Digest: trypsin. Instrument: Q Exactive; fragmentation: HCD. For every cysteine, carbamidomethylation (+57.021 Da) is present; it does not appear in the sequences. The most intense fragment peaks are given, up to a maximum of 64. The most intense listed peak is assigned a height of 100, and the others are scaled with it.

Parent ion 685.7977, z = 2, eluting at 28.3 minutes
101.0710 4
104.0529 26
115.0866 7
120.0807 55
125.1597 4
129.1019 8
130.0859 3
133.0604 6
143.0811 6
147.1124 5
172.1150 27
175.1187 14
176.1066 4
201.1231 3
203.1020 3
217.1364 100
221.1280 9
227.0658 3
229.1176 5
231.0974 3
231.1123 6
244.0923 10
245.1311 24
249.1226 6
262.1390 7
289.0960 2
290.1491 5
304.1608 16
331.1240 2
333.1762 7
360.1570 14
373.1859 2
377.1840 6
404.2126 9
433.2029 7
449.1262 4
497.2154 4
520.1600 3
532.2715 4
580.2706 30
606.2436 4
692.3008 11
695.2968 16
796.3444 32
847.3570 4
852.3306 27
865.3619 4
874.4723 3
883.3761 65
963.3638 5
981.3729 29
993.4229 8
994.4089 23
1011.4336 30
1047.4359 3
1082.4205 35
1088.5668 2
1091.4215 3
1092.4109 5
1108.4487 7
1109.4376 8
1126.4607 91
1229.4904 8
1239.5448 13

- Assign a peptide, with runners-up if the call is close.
  1. MLDQSTDFEER - 99%

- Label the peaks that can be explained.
  101.0710,imm Q
104.0529,imm M
120.0807,imm F
175.1187,y1
201.1231,int LD-CO
217.1364,a2
229.1176,int LD
244.0923,int DQ
245.1311,b2
304.1608,y2
331.1240,int DQS
360.1570,b3
433.2029,y3
497.2154,y8-H2O^2
580.2706,y4
695.2968,y5
796.3444,y6
865.3619,y7-H2O
883.3761,y7
993.4229,y8-H2O
994.4089,y8-NH3
1011.4336,y8
1108.4487,y9-H2O
1109.4376,y9-NH3
1126.4607,y9
1239.5448,y10

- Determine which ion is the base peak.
  The peak at m/z 217.1364 is a2: the first 2 residues (ML), charge 1+, minus CO.

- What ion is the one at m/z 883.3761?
  Ion: y7. m/z: 883.3761. Corresponds to the last 7 residues (STDFEER), charge 1+.